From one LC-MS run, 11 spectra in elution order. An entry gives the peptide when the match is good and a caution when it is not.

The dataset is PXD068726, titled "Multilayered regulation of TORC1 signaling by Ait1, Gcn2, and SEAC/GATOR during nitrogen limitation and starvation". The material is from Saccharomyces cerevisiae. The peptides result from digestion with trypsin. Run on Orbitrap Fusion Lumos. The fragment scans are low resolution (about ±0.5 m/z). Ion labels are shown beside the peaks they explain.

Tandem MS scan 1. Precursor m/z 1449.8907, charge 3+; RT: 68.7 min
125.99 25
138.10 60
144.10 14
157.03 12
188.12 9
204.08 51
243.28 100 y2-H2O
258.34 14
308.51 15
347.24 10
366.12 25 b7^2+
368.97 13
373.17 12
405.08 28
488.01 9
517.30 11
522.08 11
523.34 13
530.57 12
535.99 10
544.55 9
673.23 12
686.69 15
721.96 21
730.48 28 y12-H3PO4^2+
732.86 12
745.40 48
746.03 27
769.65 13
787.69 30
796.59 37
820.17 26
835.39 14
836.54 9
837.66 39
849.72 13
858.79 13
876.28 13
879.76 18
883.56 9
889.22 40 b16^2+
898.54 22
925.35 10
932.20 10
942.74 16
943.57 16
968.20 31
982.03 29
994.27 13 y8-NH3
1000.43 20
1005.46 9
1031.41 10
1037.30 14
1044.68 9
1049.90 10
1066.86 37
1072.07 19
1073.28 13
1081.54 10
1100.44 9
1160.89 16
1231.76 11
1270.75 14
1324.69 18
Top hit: SNVKGMNQSENDDDENNDEDDDDHGNFERNSNMHS[Phospho]NK via the M+1 peak [unlikely] / S[Phospho]NVKGMNQSENDDDENNDEDDDDHGNFERNSNMHSNK via the M+1 peak [unlikely] / SNVKGMNQSENDDDENNDEDDDDHGNFERNS[Phospho]NMHSNK via the M+1 peak [unlikely]
Positional isomers that this scan does not fully resolve.

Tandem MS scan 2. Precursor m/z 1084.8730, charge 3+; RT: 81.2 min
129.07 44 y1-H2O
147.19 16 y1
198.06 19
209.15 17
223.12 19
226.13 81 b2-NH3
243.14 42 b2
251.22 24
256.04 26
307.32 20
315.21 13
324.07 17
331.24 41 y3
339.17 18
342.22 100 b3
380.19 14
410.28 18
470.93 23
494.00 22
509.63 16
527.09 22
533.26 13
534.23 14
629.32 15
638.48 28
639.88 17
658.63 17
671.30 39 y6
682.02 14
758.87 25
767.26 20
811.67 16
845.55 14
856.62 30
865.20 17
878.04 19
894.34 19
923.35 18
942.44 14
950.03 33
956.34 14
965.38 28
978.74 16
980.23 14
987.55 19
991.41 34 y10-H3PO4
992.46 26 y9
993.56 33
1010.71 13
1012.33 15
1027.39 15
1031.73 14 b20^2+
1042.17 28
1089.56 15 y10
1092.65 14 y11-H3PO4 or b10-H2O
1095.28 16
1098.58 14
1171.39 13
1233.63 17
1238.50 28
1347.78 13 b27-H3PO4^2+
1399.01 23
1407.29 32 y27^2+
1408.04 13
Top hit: NKVPQISTNQSHPSAVSTANTPGPS[Phospho]PNEALK via the M+1 peak [probable]
Backbone bonds with an ion: 9 of 30

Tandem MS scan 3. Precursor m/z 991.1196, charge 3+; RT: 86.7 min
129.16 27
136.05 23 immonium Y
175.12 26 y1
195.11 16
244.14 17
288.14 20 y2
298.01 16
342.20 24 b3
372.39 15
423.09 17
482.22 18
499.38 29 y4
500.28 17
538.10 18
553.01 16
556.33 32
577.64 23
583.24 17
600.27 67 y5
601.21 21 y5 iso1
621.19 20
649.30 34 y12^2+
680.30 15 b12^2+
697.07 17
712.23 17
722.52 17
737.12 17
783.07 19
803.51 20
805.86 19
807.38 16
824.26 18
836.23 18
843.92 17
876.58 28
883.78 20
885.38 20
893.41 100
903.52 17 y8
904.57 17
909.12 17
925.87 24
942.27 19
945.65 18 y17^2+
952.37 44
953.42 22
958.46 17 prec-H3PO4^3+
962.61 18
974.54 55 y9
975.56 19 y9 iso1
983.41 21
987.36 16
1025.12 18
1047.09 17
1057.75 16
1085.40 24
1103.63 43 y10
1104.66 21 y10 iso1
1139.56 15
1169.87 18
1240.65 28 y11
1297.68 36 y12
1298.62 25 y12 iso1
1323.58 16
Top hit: KVNS[Phospho]GEADTVYDSNIGHEASTDTPNLR via the M+1 peak [likely] / KVNSGEADT[Phospho]VYDSNIGHEASTDTPNLR via the M+1 peak [unlikely] / KVNSGEADTVY[Phospho]DSNIGHEASTDTPNLR via the M+1 peak [unlikely]
Positional isomers that this scan does not fully resolve.

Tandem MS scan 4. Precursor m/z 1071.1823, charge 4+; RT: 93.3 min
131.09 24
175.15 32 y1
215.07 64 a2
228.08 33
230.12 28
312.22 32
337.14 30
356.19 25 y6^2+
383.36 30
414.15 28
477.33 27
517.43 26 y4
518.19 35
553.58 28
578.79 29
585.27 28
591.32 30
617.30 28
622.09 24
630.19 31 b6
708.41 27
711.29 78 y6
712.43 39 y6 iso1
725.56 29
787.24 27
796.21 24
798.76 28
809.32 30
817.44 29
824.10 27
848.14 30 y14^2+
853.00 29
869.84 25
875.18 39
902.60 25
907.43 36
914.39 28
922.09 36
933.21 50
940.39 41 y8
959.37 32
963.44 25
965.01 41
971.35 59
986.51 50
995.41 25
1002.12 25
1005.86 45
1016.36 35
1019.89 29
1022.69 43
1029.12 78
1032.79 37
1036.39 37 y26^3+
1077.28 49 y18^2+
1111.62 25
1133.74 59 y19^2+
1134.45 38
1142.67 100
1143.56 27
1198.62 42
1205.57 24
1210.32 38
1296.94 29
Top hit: ELSANDGC[Carbamidomethyl]LNTDS[Phospho]DTNININDDDHYS[Phospho]GDDNDGHLTKR via the M+1 peak [unlikely] / ELS[Phospho]ANDGC[Carbamidomethyl]LNTDSDTNININDDDHYS[Phospho]GDDNDGHLTKR via the M+1 peak [unlikely] / ELSANDGC[Carbamidomethyl]LNT[Phospho]DSDTNININDDDHYS[Phospho]GDDNDGHLTKR via the M+1 peak [unlikely] / ELSANDGC[Carbamidomethyl]LNTDSDT[Phospho]NININDDDHYS[Phospho]GDDNDGHLTKR via the M+1 peak [unlikely]
Positional isomers that this scan does not fully resolve.

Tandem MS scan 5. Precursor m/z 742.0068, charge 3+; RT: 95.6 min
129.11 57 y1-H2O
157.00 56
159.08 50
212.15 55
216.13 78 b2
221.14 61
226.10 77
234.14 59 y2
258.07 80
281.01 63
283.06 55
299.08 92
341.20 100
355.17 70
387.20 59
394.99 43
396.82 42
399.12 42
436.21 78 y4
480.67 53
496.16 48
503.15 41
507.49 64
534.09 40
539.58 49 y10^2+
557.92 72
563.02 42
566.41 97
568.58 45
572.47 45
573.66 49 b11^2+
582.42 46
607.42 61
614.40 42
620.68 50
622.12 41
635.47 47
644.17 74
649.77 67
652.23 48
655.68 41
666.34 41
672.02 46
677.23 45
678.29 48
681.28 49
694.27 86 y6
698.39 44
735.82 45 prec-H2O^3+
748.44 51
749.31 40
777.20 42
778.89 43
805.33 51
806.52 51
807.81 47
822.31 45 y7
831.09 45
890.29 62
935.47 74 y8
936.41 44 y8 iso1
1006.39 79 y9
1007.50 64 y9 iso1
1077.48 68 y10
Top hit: NTSS[Phospho]PPISPNAAAIQEEDSSK via the M+1 peak [possible] / NTSSPPIS[Phospho]PNAAAIQEEDSSK via the M+1 peak [possible] / NTS[Phospho]SPPISPNAAAIQEEDSSK via the M+1 peak [unlikely]
Positional isomers that this scan does not fully resolve.

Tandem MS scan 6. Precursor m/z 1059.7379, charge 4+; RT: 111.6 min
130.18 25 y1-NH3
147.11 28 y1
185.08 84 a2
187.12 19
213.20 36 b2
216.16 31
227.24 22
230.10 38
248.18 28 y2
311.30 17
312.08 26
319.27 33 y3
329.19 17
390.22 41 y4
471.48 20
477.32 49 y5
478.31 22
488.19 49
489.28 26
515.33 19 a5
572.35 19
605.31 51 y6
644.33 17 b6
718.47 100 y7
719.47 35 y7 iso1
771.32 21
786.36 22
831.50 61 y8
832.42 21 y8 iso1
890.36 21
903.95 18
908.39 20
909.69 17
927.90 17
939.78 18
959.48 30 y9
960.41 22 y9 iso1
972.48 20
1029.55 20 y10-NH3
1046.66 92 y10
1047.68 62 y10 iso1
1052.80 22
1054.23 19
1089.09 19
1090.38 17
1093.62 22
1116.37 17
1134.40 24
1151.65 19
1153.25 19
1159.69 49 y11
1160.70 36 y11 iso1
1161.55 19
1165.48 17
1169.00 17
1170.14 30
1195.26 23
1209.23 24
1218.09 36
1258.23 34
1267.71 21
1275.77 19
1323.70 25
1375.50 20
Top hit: VISQDTQPHQQKS[Phospho]PSHDNEAGS[Phospho]VDNSEISQLLQSAATK via the M+1 peak [unlikely] / VISQDTQPHQQKS[Phospho]PS[Phospho]HDNEAGSVDNSEISQLLQSAATK via the M+1 peak [unlikely] / VISQDTQPHQQKS[Phospho]PSHDNEAGSVDNS[Phospho]EISQLLQSAATK via the M+1 peak [unlikely] / VISQDTQPHQQKSPS[Phospho]HDNEAGS[Phospho]VDNSEISQLLQSAATK via the M+1 peak [unlikely]
Positional isomers that this scan does not fully resolve.

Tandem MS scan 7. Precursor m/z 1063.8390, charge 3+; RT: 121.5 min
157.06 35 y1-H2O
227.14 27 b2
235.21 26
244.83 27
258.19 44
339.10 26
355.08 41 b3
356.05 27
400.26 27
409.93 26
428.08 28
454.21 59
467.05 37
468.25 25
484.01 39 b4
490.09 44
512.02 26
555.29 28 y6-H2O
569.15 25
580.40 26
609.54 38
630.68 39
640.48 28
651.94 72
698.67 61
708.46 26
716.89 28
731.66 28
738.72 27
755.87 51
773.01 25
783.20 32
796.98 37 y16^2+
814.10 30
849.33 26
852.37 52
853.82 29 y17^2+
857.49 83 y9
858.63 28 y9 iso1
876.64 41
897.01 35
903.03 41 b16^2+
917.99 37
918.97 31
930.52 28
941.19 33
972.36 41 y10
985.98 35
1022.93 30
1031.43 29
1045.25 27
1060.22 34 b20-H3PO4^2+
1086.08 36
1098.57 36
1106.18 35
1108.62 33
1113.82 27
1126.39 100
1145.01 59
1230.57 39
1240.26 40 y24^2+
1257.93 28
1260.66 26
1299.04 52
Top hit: PEQELLIGQEMNTLHAGS[Phospho]STDGINVGNAGR via the M+1 peak [unlikely] / PEQELLIGQEMNTLHAGSS[Phospho]TDGINVGNAGR via the M+1 peak [unlikely] / PEQELLIGQEMNTLHAGSST[Phospho]DGINVGNAGR via the M+1 peak [unlikely]
Positional isomers that this scan does not fully resolve.

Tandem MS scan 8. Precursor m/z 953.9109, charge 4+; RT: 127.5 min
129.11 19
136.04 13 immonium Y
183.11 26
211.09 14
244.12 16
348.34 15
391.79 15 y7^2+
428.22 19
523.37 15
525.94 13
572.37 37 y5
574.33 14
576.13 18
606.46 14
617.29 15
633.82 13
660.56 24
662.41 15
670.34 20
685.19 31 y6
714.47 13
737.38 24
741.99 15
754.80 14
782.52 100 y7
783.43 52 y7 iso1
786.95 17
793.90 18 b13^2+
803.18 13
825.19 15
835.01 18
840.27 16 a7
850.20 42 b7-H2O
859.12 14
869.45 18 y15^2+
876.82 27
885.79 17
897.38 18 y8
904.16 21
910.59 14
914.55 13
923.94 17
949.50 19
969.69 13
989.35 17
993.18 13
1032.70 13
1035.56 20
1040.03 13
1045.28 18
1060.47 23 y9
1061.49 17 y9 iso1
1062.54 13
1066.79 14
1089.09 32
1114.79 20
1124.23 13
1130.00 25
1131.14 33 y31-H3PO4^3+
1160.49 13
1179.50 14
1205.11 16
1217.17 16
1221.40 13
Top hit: S[Phospho]REAQSEESEDEESGSKENGEPLS[Phospho]YDPLGNLIR via the M+1 peak [unlikely] / SREAQS[Phospho]EESEDEESGSKENGEPLS[Phospho]YDPLGNLIR via the M+1 peak [unlikely] / S[Phospho]REAQS[Phospho]EESEDEESGSKENGEPLSYDPLGNLIR via the M+1 peak [unlikely] / SREAQSEES[Phospho]EDEESGSKENGEPLS[Phospho]YDPLGNLIR via the M+1 peak [unlikely]
Positional isomers that this scan does not fully resolve.

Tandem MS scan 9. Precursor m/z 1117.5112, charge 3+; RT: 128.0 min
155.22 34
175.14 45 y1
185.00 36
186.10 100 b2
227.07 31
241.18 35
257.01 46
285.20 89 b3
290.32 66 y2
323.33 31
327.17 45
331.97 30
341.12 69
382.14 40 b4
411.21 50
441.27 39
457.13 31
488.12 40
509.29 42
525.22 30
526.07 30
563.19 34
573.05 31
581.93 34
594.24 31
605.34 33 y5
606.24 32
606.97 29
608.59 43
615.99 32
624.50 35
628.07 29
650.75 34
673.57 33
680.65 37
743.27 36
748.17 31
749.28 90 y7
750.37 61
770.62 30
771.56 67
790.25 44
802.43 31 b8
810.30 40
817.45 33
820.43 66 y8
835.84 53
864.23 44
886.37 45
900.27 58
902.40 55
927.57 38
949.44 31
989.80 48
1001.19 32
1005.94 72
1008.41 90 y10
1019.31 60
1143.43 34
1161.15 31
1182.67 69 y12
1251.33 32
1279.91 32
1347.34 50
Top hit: ANVPVPGS[Phospho]VTTVTQIYSEEDSSSTAGSSLDDR via the M+1 peak [unlikely] / ANVPVPGSVTTVTQIYS[Phospho]EEDSSSTAGSSLDDR via the M+1 peak [unlikely] / ANVPVPGSVTTVTQIY[Phospho]SEEDSSSTAGSSLDDR via the M+1 peak [unlikely] / ANVPVPGSVT[Phospho]TVTQIYSEEDSSSTAGSSLDDR via the M+1 peak [unlikely]
Positional isomers that this scan does not fully resolve.

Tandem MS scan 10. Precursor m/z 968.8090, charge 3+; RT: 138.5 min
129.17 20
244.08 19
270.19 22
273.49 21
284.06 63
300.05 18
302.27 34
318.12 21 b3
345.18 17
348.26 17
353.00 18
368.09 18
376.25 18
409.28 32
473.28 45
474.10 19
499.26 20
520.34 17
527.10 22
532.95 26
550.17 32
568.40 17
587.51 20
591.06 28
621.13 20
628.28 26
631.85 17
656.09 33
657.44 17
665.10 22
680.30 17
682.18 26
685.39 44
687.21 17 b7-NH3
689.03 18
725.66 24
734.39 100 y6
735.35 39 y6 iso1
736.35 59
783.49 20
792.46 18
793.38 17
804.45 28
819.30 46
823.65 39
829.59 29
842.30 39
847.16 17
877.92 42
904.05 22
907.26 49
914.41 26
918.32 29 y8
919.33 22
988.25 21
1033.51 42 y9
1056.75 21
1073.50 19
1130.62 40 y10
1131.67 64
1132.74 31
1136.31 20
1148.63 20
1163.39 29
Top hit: AVFNTGNVSGTSIVGSTT[Phospho]PDALPYGIER via the M+1 peak [possible] / AVFNTGNVSGTSIVGST[Phospho]TPDALPYGIER via the M+1 peak [unlikely] / AVFNTGNVSGTSIVGS[Phospho]TTPDALPYGIER via the M+1 peak [unlikely] / AVFNTGNVS[Phospho]GTSIVGSTTPDALPYGIER via the M+1 peak [unlikely]
Positional isomers that this scan does not fully resolve.

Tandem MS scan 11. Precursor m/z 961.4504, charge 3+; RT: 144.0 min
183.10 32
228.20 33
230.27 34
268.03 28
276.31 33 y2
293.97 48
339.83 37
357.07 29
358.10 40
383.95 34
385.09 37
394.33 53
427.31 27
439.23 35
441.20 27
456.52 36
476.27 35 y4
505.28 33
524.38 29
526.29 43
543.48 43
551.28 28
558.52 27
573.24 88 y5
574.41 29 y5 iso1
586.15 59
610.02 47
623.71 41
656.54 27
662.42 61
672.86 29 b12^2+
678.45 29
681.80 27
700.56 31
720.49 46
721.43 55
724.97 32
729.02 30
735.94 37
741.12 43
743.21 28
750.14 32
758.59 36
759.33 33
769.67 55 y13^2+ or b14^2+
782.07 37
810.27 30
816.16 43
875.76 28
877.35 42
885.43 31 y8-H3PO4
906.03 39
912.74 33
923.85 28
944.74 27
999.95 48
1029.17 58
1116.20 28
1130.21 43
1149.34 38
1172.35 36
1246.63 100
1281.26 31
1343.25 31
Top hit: SQNNDSFVIPELPPMQTNES[Phospho]PSITR via the M+1 peak [likely]